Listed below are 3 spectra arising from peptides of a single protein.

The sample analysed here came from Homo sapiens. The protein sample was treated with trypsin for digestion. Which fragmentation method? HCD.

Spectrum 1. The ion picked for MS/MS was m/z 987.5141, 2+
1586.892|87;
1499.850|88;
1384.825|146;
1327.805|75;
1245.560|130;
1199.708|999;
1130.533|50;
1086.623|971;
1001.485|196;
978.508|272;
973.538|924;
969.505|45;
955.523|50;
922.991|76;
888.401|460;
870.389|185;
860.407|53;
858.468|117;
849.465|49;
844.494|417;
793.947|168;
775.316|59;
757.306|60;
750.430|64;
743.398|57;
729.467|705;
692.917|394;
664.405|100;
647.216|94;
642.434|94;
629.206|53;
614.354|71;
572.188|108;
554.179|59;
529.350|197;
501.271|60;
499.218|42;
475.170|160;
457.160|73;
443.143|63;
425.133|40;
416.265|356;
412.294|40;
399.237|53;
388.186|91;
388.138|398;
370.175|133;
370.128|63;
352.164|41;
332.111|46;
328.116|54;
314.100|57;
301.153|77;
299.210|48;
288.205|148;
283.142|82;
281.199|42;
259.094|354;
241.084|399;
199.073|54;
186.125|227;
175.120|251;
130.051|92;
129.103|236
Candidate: [+42.0106]-SEESDGKLIEDSLIQLR, 0.99
Identified fragments:
130.05	b1
175.12	y1
186.13	GK internal
241.08	b2-H2O
259.09	b2
288.21	y2
299.21	GKL internal
301.15	DGK internal
314.10	ESD-H2O internal
332.11	ESD internal
370.13	b3-H2O
388.14	b3
388.19	SDGK internal
399.24	y3-NH3
412.29	GKLI internal
416.27	y3
457.16	b4-H2O
475.17	b4
529.35	y4
572.19	b5-H2O
629.21	b6-H2O
642.43	y5
647.22	b6
664.41	y11++
692.92	y12++
729.47	y6
750.43	y13++
757.31	b7-H2O
775.32	b7
793.95	y14++
844.49	y7
849.47	y15-H2O++
858.47	y15++
860.41	a8
870.39	b8-H2O
888.40	b8
922.99	y16++
955.52	y8-H2O
973.54	y8
978.51	parent-H2O++
1001.49	b9
1086.62	y9
1130.53	b10
1199.71	y10
1245.56	b11
1327.81	y11
1384.83	y12
1499.85	y13
1586.89	y14

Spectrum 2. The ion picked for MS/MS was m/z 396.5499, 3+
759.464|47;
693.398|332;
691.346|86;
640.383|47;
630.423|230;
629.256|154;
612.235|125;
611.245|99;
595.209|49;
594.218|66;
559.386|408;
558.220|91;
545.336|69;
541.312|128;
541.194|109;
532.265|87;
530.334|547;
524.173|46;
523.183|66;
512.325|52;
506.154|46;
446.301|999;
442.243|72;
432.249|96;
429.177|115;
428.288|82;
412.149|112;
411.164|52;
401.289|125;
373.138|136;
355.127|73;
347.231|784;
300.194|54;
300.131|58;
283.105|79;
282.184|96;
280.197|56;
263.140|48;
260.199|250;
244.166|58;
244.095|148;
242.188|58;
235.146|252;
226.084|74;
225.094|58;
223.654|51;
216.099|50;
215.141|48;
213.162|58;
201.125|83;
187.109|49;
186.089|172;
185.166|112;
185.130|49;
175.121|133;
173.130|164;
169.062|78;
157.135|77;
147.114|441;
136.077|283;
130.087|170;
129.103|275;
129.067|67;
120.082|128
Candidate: GQNEEALVSLK, 0.99
Identified fragments:
129.10	y1-H2O
130.09	y1-NH3
147.11	y1
157.14	AL-CO internal
169.06	b2-NH3
173.13	SL-CO internal
185.13	AL internal
185.17	LV-CO internal
186.09	b2
187.11	VS internal
201.13	SL internal
213.16	LV internal
215.14	y4-NH3++
216.10	NE-CO internal
223.65	y4++
226.08	NE-H2O internal
242.19	y2-H2O
244.10	NE internal
260.20	y2
280.20	y5++
282.18	LVS-H2O internal
283.11	b3-NH3
300.13	b3
300.19	LVS internal
347.23	y3
355.13	NEE-H2O internal
373.14	NEE internal
411.16	b4-H2O
412.15	b4-NH3
428.29	y4-H2O
429.18	b4
446.30	y4
541.19	b5-NH3
558.22	b5
559.39	y5
611.25	b6-H2O
612.24	b6-NH3
629.26	b6
630.42	y6
759.46	y7

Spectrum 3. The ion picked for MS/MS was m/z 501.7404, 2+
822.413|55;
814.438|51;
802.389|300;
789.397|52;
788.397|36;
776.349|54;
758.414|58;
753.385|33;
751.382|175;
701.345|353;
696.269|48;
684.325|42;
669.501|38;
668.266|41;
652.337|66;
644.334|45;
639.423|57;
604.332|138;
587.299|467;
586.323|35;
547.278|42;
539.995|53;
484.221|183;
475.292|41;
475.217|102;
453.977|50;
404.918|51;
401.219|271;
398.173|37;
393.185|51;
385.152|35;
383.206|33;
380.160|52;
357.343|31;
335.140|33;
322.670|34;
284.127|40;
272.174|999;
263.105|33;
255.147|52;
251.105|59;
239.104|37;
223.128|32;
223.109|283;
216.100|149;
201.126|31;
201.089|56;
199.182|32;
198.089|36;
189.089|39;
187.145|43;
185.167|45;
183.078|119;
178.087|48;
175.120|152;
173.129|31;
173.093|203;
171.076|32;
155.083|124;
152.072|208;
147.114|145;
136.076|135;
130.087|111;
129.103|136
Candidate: EATNWQ[+0.9840]PR, 0.99
Identified fragments:
173.09	a2
175.12	y1
183.08	b2-H2O
198.09	TN-H2O internal
201.09	b2
216.10	TN internal
255.15	y2-NH3
272.17	y2
284.13	b3-H2O
383.21	y3-H2O
393.19	y6-NH3++
398.17	b4-H2O
401.22	y3
587.30	y4
701.35	y5
802.39	y6

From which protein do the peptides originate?
Protein IFIT1 homolog B (IFIT1B, Q5T764).

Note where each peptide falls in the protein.
SEESDGKLIEDSLIQLR (2-18), GQNEEALVSLK (66-76), EATNWQPR (304-311).

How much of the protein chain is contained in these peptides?
The peptides cover 36 of the 474 residues, i.e. 8%.